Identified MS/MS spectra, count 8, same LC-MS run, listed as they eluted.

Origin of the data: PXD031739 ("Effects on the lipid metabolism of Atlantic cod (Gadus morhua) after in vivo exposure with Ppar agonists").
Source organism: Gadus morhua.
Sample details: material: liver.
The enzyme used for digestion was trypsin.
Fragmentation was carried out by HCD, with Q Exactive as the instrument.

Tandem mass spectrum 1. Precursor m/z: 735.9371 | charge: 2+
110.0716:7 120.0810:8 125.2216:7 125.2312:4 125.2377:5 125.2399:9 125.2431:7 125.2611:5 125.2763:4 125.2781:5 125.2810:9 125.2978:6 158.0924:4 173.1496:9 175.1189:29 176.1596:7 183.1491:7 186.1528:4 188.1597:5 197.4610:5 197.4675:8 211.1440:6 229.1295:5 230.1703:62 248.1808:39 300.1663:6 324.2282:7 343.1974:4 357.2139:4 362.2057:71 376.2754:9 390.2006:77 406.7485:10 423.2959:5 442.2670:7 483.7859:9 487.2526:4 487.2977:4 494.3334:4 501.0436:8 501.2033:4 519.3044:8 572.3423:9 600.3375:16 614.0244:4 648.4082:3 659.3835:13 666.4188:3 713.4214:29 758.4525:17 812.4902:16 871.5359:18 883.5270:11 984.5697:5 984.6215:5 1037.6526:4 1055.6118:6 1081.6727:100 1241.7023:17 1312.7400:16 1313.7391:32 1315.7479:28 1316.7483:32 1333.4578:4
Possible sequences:
  [TMT6plex]-C[Carbamidomethyl]PILVATAVAAR: 99%
Error: +0.4 ppm
Bonds covered: 9 of 11
Identified fragments: 158.09: y1-NH3, 175.12: y1, 183.15: PI-CO internal, 211.14: PI internal, 229.13: y2-NH3, 230.17: whole tag, 300.17: y3-NH3, 324.23: PIL internal, 343.20: VATA internal, 362.21: a1, 390.20: b1, 423.30: PILV internal, 487.25: b2, 487.30: y5, 494.33: PILVA internal, 572.34: a3, 600.34: b3, 659.38: y7, 713.42: b4, 758.45: y8, 812.49: b5, 871.54: y9, 883.53: b6, 984.57: b7, 984.62: y10, 1055.61: b8, 1081.67: y11

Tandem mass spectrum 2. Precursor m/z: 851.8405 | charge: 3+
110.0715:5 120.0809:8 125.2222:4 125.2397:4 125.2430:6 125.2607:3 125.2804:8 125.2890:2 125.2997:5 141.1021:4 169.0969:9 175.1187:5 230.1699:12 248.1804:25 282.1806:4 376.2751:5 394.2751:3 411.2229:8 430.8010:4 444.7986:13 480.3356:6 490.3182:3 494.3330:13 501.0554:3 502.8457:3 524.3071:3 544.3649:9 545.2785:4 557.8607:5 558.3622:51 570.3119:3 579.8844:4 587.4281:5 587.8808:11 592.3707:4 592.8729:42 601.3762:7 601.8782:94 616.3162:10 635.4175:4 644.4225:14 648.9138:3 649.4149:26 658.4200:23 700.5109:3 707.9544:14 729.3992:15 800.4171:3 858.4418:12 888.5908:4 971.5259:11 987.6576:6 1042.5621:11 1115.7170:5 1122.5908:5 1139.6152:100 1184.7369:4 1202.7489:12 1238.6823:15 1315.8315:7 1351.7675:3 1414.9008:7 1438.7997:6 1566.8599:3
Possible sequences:
  [TMT6plex]-K[TMT6plex]ISTVQSIVPALEIANQQR: 99%
Error: -2.3 ppm
Bonds covered: 16 of 18
Identified fragments: 141.10: PA-CO internal, 169.10: PA internal, 175.12: y1, 230.17: whole tag, 282.18: PAL internal, 394.28: b3^2, 411.22: PALE internal, 444.80: b4^2, 494.33: b5^2, 524.31: PALEI internal, 545.28: y4, 558.36: b6^2, 570.31: y10^2, 587.43: b1, 592.87: b7-H2O^2, 601.88: b7^2, 616.32: y5, 649.41: b8-H2O^2, 658.42: b8^2, 700.51: b2, 707.95: b9^2, 729.40: y6, 858.44: y7, 888.59: b4, 971.53: y8, 987.66: b5, 1042.56: y9, 1115.72: b6, 1122.59: y10-NH3, 1139.62: y10, 1184.74: b7-H2O, 1202.75: b7, 1238.68: y11, 1315.83: b8, 1351.77: y12, 1414.90: b9, 1438.80: y13, 1566.86: y14

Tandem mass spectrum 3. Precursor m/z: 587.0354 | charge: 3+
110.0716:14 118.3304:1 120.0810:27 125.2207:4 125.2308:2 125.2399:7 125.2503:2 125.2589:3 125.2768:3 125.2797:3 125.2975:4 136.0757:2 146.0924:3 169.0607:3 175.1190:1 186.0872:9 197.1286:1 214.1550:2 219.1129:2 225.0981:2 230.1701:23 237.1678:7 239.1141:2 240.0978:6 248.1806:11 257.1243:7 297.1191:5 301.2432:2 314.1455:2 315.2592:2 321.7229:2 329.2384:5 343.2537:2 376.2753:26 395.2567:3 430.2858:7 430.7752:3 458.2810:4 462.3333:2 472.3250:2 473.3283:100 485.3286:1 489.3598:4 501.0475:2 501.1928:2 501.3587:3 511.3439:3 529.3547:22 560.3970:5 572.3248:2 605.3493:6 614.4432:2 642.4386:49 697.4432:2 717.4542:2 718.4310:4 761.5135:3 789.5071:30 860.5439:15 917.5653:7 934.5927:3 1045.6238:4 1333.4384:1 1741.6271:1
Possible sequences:
  [TMT6plex]-VTVLFAGQQIPK[TMT6plex]: 99%
Error: +2.0 ppm
Bonds covered: 10 of 11
Identified fragments: 120.08: imm(F), 186.09: GQ internal, 219.11: FA internal, 230.17: whole tag, 237.17: y2^2, 257.12: QQ internal, 301.24: a1, 314.15: GQQ internal, 329.24: b1, 376.28: y1, 430.29: b2, 473.33: y2, 501.36: a3, 511.34: b3-H2O, 529.35: b3, 614.44: a4, 642.44: b4, 697.44: y4-NH3, 761.51: a5, 789.51: b5, 860.54: b6, 917.57: b7, 1045.62: b8

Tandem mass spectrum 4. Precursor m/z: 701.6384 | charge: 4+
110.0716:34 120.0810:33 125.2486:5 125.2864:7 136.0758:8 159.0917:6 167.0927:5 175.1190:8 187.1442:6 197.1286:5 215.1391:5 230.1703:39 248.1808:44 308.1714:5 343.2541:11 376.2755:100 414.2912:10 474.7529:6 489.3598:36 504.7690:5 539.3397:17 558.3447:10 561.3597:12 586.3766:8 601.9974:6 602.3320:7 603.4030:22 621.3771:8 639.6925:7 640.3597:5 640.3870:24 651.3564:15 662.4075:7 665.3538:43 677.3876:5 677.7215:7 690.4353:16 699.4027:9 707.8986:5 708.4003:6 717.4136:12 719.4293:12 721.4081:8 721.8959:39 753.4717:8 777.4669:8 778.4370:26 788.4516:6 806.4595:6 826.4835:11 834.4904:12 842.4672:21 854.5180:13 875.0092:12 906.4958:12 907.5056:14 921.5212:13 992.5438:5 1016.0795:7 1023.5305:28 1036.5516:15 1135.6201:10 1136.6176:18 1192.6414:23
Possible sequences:
  [TMT6plex]-LAFTGSTEVGHLIQQASGSSNLK[TMT6plex]: 99%
Error: -1.3 ppm
Bonds covered: 22 of 22
Identified fragments: 110.07: imm(H), 120.08: imm(F), 230.17: whole tag, 308.17: GHL internal, 343.25: b1, 376.28: y1, 414.29: b2, 489.36: y2, 561.36: b3, 586.38: y3-NH3, 603.40: y3, 662.41: b4, 665.35: b11^2, 690.44: y4, 719.43: b5, 721.90: b12^2, 777.47: y5, 778.44: b13^2, 788.45: b6-H2O, 806.46: b6, 834.49: y6, 842.47: b14^2, 906.50: b15^2, 907.51: b7, 921.52: y7, 1036.55: b8, 1135.62: b9, 1192.64: b10

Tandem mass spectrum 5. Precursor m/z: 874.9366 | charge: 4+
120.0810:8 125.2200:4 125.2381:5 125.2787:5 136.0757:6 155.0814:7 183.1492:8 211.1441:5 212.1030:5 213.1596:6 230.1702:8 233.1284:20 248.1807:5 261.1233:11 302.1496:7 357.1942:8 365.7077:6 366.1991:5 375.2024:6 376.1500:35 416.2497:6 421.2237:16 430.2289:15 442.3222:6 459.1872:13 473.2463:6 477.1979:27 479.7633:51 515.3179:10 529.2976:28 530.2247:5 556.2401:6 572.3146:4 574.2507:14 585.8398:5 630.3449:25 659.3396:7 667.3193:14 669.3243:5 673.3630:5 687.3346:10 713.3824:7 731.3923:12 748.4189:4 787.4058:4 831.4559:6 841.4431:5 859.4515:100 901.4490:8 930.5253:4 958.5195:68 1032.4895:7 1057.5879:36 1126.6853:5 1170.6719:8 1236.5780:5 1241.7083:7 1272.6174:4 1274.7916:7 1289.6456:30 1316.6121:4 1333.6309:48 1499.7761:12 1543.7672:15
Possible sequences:
  [TMT6plex]-WVDTQVVLAM[Oxidation]PYDTPVPGYRNNVVNTM[Oxidation]R: 90%
Error: -8.8 ppm
Bonds covered: 10 of 27
Identified fragments: 136.08: imm(Y), 212.10: y3^2, 230.17: whole tag, 376.15: PYD internal, 416.25: b1, 473.25: y4-CH4SO, 477.20: PYDT internal, 515.32: b2, 572.31: y5-CH4SO, 574.25: PYDTP internal, 630.34: b3, 713.38: b4-H2O, 731.39: b4, 831.46: a5, 841.44: b5-H2O, 859.45: b5, 930.53: a6, 958.52: b6, 1057.59: b7, 1170.67: b8, 1241.71: b9

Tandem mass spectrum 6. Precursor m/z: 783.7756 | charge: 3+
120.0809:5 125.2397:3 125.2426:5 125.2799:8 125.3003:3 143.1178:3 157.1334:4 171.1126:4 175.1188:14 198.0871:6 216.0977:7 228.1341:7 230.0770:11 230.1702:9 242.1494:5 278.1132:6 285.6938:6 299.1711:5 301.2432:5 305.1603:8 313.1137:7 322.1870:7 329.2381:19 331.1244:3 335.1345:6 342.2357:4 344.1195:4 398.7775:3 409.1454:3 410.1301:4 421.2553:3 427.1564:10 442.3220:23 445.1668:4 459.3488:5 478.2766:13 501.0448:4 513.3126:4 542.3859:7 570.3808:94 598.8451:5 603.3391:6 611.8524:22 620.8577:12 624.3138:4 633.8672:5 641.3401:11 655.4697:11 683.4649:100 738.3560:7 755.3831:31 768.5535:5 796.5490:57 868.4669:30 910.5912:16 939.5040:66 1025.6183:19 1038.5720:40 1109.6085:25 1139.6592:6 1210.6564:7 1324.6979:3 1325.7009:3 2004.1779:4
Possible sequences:
  [TMT6plex]-VLQLINDNTAVAINYGVFR: 99%
Error: -0.2 ppm
Bonds covered: 18 of 18
Identified fragments: 120.08: imm(F), 143.12: AV-CO internal, 171.11: AV internal, 175.12: y1, 198.09: NT-H2O internal, 216.10: NT internal, 228.13: IN internal, 230.08: ND internal, 230.17: whole tag, 242.15: LQ internal, 278.11: NY internal, 299.17: AIN internal, 301.24: a1, 305.16: y2-NH3, 313.11: DNT-H2O internal, 322.19: y2, 329.24: b1, 331.12: DNT internal, 335.13: NYG internal, 344.12: NDN internal, 421.26: y3, 442.32: b2, 445.17: NDNT internal, 478.28: y4, 542.39: a3, 570.38: b3, 624.31: y5-NH3, 641.34: y5, 655.47: a4, 683.46: b4, 738.36: y6-NH3, 755.38: y6, 768.55: a5, 796.55: b5, 868.47: y7, 910.59: b6, 939.50: y8, 1025.62: b7, 1038.57: y9, 1109.61: y10, 1139.66: b8, 1210.66: y11, 1324.70: y12, 1325.70: y12+i

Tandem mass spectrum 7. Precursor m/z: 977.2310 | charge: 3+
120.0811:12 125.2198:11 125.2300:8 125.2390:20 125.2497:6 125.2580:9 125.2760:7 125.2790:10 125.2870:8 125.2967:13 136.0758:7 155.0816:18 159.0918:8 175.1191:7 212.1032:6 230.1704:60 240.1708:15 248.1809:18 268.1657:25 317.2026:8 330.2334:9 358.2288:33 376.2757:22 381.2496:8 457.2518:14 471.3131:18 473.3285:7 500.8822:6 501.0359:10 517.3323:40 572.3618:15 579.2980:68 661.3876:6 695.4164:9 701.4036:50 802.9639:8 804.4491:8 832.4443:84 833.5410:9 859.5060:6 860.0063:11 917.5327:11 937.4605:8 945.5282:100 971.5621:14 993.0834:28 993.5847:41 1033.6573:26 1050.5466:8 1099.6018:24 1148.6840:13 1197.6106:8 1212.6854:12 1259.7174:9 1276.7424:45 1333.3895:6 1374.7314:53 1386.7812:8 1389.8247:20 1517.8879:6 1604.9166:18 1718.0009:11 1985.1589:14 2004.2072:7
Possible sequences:
  [TMT6plex]-QLTEMLPGILSQLGADSLTSLRK[TMT6plex]: 99%
Error: -0.4 ppm
Bonds covered: 16 of 22
Identified fragments: 155.08: PG internal, 230.17: whole tag, 268.17: LPG internal, 330.23: a1, 358.23: b1, 376.28: y1, 381.25: LPGI internal, 471.31: b2, 517.33: y7^2, 572.36: b3, 695.42: y11^2, 701.40: b4, 802.96: y13^2, 804.45: a5, 832.44: b5, 833.54: y5, 859.51: y14^2, 860.01: y14^2+i, 917.53: a6, 945.53: b6, 971.56: precursor-NH3^3, 993.08: y17^2, 993.58: y17^2+i, 1033.66: y7, 1099.60: b8, 1148.68: y8, 1212.69: b9, 1259.72: y10-NH3, 1276.74: y10, 1389.82: y11, 1517.89: y12, 1604.92: y13, 1718.00: y14, 1985.16: y17
Looks chimeric with: [TMT6plex]-SFDPNFLFLWPNAR, charge 2, m/z 977.01; its peaks: 175.12: y1, 457.25: y4, 579.30: b3, 937.46: b6, 1050.55: b7, 1197.61: b8, 1374.73: y11

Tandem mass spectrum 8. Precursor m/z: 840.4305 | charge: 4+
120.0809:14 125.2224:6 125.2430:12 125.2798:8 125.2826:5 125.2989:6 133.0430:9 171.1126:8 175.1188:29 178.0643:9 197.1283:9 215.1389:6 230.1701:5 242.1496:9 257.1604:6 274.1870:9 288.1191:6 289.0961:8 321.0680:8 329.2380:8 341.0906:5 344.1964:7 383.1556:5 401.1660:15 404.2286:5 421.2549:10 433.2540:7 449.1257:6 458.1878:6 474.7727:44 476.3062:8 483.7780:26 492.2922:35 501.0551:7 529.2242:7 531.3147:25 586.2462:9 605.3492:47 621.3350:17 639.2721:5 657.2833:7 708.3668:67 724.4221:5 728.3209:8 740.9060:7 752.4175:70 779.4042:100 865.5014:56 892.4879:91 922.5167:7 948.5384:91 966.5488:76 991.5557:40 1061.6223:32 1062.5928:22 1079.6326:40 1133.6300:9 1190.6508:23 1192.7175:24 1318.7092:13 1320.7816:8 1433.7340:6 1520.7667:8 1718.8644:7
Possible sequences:
  [TMT6plex]-VFEFLTLLQC[Carbamidomethyl]C[Carbamidomethyl]PTSDGAGAAVLASEAFVR: 99%
Error: -0.3 ppm
Bonds covered: 25 of 28
Identified fragments: 120.08: imm(F), 133.04: imm(C(cam)), 171.11: AV internal, 175.12: y1, 197.13: LT-H2O internal, 215.14: LT internal, 230.17: whole tag, 242.15: LQ internal, 257.16: y2-NH3, 274.19: y2, 288.12: ASE internal, 289.10: QC[Carbamidomethyl] internal, 321.07: C[Carbamidomethyl]C[Carbamidomethyl] internal, 329.24: b1, 401.17: PTSD internal, 404.23: y3-NH3, 421.25: y3, 449.13: QC[Carbamidomethyl]C[Carbamidomethyl] internal, 458.19: PTSDG internal, 476.31: b2, 492.29: y4, 529.22: PTSDGA internal, 605.35: b3, 621.34: y5, 708.37: y6, 724.42: a4, 752.42: b4, 779.40: y7, 865.50: b5, 892.49: y8, 948.54: b6-H2O, 966.55: b6, 991.56: y9, 1061.62: b7-H2O, 1062.59: y10, 1079.63: b7, 1133.63: y11, 1190.65: y12, 1192.72: b8, 1318.71: y14, 1320.78: b9, 1433.73: y15, 1520.77: y16, 1718.86: y18